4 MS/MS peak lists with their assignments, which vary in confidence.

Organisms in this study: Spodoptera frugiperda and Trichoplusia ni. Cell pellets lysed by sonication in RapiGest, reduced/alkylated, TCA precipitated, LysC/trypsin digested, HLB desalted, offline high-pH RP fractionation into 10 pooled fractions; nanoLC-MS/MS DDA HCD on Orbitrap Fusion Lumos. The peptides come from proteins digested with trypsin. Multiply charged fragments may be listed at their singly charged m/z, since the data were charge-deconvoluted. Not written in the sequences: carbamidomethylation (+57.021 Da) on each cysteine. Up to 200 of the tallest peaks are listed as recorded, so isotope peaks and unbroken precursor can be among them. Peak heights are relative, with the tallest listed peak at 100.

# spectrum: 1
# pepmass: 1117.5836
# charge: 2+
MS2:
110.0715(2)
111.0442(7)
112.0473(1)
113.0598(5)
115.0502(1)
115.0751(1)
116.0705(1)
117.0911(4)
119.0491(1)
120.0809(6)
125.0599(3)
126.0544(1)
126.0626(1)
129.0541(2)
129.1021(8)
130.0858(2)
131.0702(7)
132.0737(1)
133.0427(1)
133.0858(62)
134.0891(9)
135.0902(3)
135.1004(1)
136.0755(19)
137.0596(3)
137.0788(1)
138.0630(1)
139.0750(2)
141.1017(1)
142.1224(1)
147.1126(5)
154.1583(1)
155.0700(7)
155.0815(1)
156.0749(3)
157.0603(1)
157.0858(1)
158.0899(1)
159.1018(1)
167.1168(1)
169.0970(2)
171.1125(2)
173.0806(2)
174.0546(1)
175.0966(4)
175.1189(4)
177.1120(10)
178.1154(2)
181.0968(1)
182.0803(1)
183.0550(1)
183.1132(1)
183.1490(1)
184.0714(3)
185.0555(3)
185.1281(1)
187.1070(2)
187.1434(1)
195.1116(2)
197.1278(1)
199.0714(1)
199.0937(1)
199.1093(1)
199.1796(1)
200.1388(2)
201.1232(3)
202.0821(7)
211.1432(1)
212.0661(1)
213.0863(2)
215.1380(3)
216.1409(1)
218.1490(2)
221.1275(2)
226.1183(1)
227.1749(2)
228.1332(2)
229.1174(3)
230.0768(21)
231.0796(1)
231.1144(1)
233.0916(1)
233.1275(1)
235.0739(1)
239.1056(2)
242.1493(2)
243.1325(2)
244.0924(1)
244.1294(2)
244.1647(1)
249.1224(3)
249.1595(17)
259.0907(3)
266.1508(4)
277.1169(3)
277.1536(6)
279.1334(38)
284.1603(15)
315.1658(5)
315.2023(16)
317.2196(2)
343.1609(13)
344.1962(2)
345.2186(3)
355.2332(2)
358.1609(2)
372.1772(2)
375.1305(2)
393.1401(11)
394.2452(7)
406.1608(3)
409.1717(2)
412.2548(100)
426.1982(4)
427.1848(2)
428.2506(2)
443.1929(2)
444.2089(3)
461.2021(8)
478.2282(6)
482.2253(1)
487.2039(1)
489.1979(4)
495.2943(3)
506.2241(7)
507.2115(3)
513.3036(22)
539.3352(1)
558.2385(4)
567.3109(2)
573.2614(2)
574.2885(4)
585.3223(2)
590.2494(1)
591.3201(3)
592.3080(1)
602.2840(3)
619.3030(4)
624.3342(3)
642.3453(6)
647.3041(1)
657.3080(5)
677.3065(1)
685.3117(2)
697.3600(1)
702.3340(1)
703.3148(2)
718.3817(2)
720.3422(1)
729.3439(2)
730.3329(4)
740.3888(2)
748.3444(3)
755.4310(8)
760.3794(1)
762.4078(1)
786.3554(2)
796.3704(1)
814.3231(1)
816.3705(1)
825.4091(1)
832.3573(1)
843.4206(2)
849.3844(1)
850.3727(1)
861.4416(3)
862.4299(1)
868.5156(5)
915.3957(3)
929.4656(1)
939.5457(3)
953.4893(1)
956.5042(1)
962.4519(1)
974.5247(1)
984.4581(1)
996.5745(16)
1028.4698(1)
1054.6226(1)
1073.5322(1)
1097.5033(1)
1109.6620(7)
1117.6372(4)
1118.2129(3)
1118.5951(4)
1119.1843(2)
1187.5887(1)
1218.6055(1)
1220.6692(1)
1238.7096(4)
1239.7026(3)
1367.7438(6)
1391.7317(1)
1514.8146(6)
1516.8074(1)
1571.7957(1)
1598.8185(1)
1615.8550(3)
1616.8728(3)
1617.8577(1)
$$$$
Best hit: LYN(deam)NITFEELGALLETPPAK, probability 0.60; else LYNN(deam)ITFEELGALLETPPAK, probability 0.35
The peaks do not settle the modification site.
Peaks accounted for, assuming the first: [(412.2548, "y4"), (513.3036, "y5"), (230.0768, "int N(deam)N"), (136.0755, "immonium Y"), (249.1595, "a2"), (996.5745, "y10"), (315.2023, "y3"), (343.1609, "int N(deam)NI"), (393.1401, "int YN(deam)N"), (755.4310, "y7"), (129.1021, "y1-H2O"), (1109.6620, "y11"), (394.2452, "y4-H2O"), (202.0821, "int N(deam)N-CO"), (506.2241, "b4"), (642.3453, "y6"), (478.2282, "a4"), (1514.8146, "y14"), (1367.7438, "y13"), (120.0809, "immonium F"), (277.1536, "b2"), (147.1126, "y1"), (868.5156, "y8"), (266.1508, "int PPA"), (619.3030, "b5"), (489.1979, "b4-NH3"), (1238.7096, "y12"), (201.1232, "y2-NH3"), (444.2089, "int N(deam)NIT"), (602.2840, "b5-NH3"), (1615.8550, "y15"), (215.1380, "int IT"), (495.2943, "y5-H2O"), (259.0907, "int EE"), (249.1224, "int TF"), (624.3342, "y6-H2O"), (939.5457, "y9"), (277.1169, "int FE"), (507.2115, "int TFEE"), (406.1608, "int FEE"), (1239.7026, "y12 isotope"), (200.1388, "y2-H2O"), (195.1116, "int PP"), (227.1749, "int LL"), (228.1332, "int NI"), (218.1490, "y2"), (130.0858, "y1-NH3"), (243.1325, "int EL"), (171.1125, "int LG"), (372.1772, "int EEL"), (242.1493, "int LGA"), (221.1275, "int TF-CO"), (355.2332, "int LGAL"), (169.0970, "int PA"), (231.0796, "int N(deam)N isotope"), (199.1093, "int TP"), (197.1278, "int IT-H2O"), (702.3340, "b6-H2O"), (181.0968, "int TP-H2O"), (1220.6692, "y12-H2O"), (137.0788, "immonium Y isotope"), (199.1796, "int LL-CO"), (231.1144, "int TF-H2O"), (187.1434, "int IT-CO"), (216.1409, "int IT isotope"), (141.1017, "int PA-CO"), (1598.8185, "y15-NH3"), (167.1168, "int PP-CO"), (185.1281, "int AL")]

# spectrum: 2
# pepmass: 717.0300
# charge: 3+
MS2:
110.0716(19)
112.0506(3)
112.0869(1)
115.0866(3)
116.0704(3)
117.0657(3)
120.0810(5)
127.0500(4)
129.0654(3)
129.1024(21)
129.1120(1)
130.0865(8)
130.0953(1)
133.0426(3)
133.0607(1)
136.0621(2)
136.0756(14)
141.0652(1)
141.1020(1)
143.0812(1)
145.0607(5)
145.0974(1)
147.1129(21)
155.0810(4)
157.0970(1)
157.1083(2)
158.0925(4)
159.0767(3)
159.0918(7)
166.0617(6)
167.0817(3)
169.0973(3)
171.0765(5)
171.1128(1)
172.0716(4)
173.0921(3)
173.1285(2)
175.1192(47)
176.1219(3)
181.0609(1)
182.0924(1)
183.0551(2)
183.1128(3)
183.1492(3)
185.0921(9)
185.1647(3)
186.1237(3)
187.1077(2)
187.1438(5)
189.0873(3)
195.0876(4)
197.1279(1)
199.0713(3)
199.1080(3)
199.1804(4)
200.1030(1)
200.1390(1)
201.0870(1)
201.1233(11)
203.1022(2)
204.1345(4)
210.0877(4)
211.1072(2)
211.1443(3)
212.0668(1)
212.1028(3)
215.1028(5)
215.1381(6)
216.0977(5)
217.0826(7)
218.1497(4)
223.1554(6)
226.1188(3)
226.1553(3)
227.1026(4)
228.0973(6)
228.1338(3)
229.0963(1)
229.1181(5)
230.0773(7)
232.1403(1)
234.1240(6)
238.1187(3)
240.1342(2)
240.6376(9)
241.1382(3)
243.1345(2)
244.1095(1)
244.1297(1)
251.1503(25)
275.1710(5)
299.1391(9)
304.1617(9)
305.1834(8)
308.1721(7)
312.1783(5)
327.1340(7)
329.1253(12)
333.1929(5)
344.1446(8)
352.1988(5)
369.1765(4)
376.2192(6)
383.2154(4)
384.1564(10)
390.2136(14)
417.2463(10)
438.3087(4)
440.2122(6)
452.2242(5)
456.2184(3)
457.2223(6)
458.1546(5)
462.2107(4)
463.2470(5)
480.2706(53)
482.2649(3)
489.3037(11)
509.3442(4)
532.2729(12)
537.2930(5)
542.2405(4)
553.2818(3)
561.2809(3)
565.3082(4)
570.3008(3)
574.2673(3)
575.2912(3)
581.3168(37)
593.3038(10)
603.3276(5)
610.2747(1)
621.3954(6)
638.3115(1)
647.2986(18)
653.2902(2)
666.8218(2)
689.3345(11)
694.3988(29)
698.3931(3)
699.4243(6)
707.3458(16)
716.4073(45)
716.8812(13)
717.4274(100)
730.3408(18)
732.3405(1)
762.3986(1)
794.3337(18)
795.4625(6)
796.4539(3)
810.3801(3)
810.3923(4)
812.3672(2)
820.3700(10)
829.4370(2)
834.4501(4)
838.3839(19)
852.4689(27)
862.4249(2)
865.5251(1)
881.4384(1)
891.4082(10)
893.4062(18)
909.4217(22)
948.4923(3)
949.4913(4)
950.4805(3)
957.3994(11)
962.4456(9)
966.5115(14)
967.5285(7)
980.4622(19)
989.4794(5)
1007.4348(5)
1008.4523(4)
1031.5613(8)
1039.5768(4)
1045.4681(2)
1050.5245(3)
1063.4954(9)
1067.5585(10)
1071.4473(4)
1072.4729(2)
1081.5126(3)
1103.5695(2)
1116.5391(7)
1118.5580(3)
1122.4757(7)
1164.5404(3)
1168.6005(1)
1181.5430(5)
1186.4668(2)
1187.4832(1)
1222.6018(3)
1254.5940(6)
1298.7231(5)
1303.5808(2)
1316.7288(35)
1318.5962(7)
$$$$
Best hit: EVNHLNMAATTNGTLTPAHR isolated at M+1, probability 0.90
Peaks accounted for: [(480.2706, "y4"), (175.1192, "y1"), (581.3168, "y5"), (694.3988, "y6"), (852.4689, "y8"), (251.1503, "int HL"), (909.4217, "b8"), (980.4622, "b9"), (838.3839, "b7"), (110.0716, "immonium H"), (707.3458, "b6"), (966.5115, "y9"), (201.1233, "a2"), (689.3345, "b6-H2O"), (593.3038, "b5"), (820.3700, "b7-H2O"), (891.4082, "b8-H2O"), (1067.5585, "y10"), (240.6376, "y4++"), (1063.4954, "b10-H2O"), (962.4456, "b9-H2O"), (185.0921, "int TT-H2O"), (223.1554, "int HL-CO"), (215.1381, "int TL"), (216.0977, "int TN"), (229.1181, "b2"), (312.1783, "y2"), (187.1438, "int TL-CO"), (383.2154, "y3"), (949.4913, "y9-NH3"), (158.0925, "y1-NH3"), (565.3082, "a5"), (810.3923, "a7"), (834.4501, "y8-H2O"), (172.0716, "int NG"), (155.0810, "int AT-H2O"), (462.2107, "b4-H2O"), (575.2912, "b5-H2O"), (1050.5245, "y10-NH3"), (173.0921, "int AT"), (159.0767, "int GT"), (199.1080, "int TP"), (226.1188, "int AAT-H2O"), (176.1219, "y1 isotope"), (241.1382, "y4++ isotope"), (1081.5126, "b10"), (948.4923, "y9-H2O"), (1164.5404, "b11-H2O"), (169.0973, "int PA"), (228.1338, "int LN"), (115.0866, "int AA-CO"), (203.1022, "int TT"), (157.1083, "y1-H2O"), (211.1072, "b2-H2O"), (143.0812, "int AA"), (141.0652, "int GT-H2O"), (112.0869, "immonium R-NH3"), (145.0974, "int AT-CO"), (1168.6005, "y11"), (129.1120, "immonium R"), (171.1128, "int TP-CO"), (141.1020, "int PA-CO"), (197.1279, "int TL-H2O"), (200.1390, "int LN-CO"), (244.1297, "int AAT")]

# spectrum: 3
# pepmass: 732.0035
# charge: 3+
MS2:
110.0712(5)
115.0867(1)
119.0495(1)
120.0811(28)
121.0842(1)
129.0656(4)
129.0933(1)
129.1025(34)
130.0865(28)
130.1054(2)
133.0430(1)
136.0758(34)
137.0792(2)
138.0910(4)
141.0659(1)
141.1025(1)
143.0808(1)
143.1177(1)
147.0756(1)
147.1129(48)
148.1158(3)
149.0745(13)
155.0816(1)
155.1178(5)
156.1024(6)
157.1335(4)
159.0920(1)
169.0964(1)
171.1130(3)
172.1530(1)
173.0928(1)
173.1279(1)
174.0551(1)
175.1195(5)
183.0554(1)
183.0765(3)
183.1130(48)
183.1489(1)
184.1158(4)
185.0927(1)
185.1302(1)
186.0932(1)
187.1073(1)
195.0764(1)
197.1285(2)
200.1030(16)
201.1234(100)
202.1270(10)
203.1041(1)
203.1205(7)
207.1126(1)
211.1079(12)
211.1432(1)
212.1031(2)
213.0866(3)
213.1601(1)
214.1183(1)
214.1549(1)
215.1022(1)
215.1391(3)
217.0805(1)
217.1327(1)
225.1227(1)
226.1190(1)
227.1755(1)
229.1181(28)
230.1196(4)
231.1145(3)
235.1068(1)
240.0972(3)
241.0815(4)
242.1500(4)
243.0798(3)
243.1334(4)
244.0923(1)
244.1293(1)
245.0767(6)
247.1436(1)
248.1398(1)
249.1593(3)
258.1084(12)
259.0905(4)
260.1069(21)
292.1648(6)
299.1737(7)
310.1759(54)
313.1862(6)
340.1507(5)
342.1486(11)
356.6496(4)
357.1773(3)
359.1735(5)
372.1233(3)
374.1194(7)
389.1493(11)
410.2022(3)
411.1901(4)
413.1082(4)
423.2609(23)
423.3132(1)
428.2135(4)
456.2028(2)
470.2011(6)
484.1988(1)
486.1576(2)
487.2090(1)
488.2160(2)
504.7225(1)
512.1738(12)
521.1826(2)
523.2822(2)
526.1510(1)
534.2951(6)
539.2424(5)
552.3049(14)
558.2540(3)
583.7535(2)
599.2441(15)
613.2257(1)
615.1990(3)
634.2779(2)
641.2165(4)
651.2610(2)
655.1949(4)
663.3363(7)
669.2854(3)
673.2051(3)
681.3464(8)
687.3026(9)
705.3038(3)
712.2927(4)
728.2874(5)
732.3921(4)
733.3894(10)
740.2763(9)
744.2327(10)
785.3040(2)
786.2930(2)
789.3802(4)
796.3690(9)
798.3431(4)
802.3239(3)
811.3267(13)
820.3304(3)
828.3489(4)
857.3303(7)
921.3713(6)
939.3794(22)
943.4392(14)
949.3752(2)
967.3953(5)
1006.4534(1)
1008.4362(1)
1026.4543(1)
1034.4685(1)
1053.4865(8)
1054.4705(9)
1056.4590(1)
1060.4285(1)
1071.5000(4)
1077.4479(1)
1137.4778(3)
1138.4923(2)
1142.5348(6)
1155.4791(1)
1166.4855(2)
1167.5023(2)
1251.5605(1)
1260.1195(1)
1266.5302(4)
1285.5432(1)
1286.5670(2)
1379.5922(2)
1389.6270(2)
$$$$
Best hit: EVMQEVAQLAQFDEELYK and an aluminium ion in place of three protons (+23.958 Da), position not fixed by the fragments, probability 0.90
Peaks accounted for: [(201.1234, "a2"), (310.1759, "y2"), (147.1129, "y1"), (129.1025, "y1-H2O"), (136.0758, "immonium Y"), (130.0865, "y1-NH3"), (229.1181, "b2"), (120.0811, "immonium F"), (423.2609, "y3"), (939.3794, "b8"), (260.1069, "int MQ"), (200.1030, "int AQ"), (552.3049, "y4"), (943.4392, "y7"), (811.3267, "b7"), (211.1079, "b2-H2O"), (512.1738, "int VMQE(al)"), (342.1486, "b3-H2O"), (202.1270, "a2 isotope"), (796.3690, "y6"), (740.2763, "b6"), (1054.4705, "y8-NH3"), (681.3464, "y5"), (1053.4865, "y8-H2O"), (299.1737, "int VAQ"), (374.1194, "int DEE"), (663.3363, "y5-H2O"), (203.1205, "int VM-CO"), (921.3713, "b8-H2O"), (1142.5348, "y9"), (534.2951, "y4-H2O"), (292.1648, "y2-H2O"), (470.2011, "b4-H2O"), (313.1862, "int AQL"), (245.0767, "int DE"), (359.1735, "int VMQ"), (241.0815, "int EE-H2O"), (242.1500, "int QL"), (712.2927, "a6"), (641.2165, "b5"), (230.1196, "b2 isotope"), (157.1335, "int LA-CO"), (1071.5000, "y8"), (413.1082, "int MQE(al)"), (243.1334, "int EL"), (259.0905, "int EE"), (171.1130, "int VA"), (148.1158, "y1 isotope"), (231.1145, "int VM"), (215.1391, "int EL-CO"), (488.2160, "b4"), (137.0792, "immonium Y isotope"), (130.1054, "y1-H2O isotope"), (121.0842, "immonium F isotope"), (143.1177, "int VA-CO"), (613.2257, "a5"), (1251.5605, "b11"), (1034.4685, "b9-H2O"), (217.0805, "int DE-CO"), (185.1302, "int LA"), (214.1549, "int QL-CO"), (225.1227, "int EL-H2O"), (147.0756, "y2-NH3++")]

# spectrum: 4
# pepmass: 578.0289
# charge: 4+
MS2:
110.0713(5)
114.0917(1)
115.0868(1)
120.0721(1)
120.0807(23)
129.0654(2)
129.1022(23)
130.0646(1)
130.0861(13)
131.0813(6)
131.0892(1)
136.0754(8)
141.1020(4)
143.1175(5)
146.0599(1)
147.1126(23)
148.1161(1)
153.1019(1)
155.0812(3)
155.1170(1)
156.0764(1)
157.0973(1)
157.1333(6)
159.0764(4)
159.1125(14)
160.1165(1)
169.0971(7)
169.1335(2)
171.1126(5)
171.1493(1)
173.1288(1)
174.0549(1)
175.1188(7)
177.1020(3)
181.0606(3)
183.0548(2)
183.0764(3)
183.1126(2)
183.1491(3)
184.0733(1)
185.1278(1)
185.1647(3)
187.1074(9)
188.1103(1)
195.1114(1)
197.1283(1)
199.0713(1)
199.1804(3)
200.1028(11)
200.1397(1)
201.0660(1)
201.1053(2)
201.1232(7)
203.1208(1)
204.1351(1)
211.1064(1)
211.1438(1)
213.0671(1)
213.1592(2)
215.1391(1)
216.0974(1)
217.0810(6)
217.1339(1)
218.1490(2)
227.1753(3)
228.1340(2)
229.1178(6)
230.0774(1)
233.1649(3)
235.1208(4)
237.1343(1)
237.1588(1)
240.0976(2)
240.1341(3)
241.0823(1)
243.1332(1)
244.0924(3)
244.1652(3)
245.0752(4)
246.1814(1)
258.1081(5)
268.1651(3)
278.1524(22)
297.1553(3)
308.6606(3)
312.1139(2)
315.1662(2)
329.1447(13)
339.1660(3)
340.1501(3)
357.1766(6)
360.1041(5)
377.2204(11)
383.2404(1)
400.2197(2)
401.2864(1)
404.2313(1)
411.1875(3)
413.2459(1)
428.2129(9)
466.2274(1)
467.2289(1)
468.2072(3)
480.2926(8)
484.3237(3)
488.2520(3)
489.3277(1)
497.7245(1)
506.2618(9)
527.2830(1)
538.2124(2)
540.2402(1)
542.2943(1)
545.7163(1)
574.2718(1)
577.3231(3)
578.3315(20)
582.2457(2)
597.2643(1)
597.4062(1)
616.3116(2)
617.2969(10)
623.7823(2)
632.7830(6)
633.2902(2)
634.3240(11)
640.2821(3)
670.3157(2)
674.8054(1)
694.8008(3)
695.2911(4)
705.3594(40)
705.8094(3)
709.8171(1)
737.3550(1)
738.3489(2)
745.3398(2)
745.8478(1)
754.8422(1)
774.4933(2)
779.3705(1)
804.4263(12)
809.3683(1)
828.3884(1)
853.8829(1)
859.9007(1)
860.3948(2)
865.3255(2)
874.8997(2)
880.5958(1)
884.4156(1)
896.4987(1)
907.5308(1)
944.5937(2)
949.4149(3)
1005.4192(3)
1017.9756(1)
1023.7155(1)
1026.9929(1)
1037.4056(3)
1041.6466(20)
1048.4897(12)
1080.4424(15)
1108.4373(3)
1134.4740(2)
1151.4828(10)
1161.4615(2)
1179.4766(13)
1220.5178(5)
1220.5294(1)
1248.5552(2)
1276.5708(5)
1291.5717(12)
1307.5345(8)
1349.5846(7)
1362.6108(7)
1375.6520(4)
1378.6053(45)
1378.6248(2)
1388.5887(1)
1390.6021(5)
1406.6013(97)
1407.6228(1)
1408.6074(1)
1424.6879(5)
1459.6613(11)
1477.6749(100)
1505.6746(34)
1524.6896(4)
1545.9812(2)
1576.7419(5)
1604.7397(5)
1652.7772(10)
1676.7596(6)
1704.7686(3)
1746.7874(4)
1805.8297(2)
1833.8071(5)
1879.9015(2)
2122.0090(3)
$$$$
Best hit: not identified